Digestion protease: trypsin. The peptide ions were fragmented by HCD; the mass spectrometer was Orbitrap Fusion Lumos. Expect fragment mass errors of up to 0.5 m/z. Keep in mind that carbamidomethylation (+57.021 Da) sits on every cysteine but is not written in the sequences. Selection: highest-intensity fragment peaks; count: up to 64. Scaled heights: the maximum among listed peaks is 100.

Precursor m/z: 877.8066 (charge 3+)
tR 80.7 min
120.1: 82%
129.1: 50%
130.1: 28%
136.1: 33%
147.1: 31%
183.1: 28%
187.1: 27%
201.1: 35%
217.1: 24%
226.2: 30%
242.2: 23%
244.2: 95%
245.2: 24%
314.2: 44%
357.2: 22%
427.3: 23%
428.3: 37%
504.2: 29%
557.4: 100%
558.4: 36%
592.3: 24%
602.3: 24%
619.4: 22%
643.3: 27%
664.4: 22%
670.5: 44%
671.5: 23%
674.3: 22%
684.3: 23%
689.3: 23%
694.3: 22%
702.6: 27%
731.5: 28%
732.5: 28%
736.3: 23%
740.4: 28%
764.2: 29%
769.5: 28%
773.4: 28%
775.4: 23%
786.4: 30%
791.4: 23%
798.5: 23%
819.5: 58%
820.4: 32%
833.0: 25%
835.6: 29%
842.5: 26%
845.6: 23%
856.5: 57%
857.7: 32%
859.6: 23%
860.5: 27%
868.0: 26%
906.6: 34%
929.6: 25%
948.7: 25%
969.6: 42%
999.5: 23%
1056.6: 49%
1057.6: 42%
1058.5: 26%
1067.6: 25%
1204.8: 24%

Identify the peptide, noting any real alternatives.
DLKAPFFPLSGPASFSLSVLPTDPK, probability 99%

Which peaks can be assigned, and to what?
120.1 immonium F, 129.1 y1-H2O, 147.1 y1, 201.1 a2, 226.2 y2-H2O, 244.2 y2, 357.2 b3, 428.3 b4, 557.4 y5, 558.4 y5 iso1, 602.3 y11²⁺, 670.5 y6, 769.5 y7, 791.4 a7, 819.5 b7, 820.4 b7 iso1, 856.5 y8, 857.7 y8 iso1, 969.6 y9, 1056.6 y10

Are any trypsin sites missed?
Number missed: 1, directly after K3.

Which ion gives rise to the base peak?
The ion observed at m/z 557.4 is y5. It represents the last 5 residues (PTDPK), charge 1+.

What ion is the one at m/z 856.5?
Assignment for m/z 856.5: y8, i.e. the last 8 residues (SVLPTDPK), charge 1+.

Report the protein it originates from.
Vitellogenin domain-containing protein (A0A913XEU0), residues 991 to 1015.